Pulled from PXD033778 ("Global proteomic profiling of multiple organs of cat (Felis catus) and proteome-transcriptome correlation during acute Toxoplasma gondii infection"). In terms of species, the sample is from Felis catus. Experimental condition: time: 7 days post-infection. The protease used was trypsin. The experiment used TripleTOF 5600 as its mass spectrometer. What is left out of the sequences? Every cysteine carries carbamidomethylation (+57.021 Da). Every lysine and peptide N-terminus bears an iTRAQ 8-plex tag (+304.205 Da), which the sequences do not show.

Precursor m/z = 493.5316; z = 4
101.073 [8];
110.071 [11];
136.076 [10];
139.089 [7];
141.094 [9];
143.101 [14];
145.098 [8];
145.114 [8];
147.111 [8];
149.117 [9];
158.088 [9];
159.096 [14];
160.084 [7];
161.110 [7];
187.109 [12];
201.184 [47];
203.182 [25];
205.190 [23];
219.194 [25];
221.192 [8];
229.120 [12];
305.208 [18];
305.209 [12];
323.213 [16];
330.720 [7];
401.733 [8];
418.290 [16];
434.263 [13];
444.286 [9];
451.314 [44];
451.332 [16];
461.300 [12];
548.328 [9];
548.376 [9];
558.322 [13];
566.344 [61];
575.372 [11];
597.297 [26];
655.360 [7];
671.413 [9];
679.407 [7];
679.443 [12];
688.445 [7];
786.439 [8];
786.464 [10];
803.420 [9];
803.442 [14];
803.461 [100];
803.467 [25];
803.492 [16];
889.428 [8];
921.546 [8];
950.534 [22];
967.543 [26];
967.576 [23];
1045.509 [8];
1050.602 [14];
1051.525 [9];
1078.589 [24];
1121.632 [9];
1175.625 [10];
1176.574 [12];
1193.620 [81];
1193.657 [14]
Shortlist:
1. RNLDFQDVLDK, confident, 99%
PTMs: only the fixed ones
Formula: C73[13C]14H143N23[15N]2O26
Calculated mass: 1970.1046 Da
Backbone bonds with an ion: 7 of 10
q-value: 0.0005
Protein match: RNA-splicing ligase RtcB homolog (RTCB, A0ABI7ZBM5)
Location: 441-451
Precursor neutral mass: 1970.097 Da
Fragment matches:
451.314: y1
566.344: y2
688.445: b3
803.467: b4
950.534: b5
1078.589: b6
1193.620: b7
548.328: y2-18
671.413: b3-17
786.439: b4-17
1050.602: a6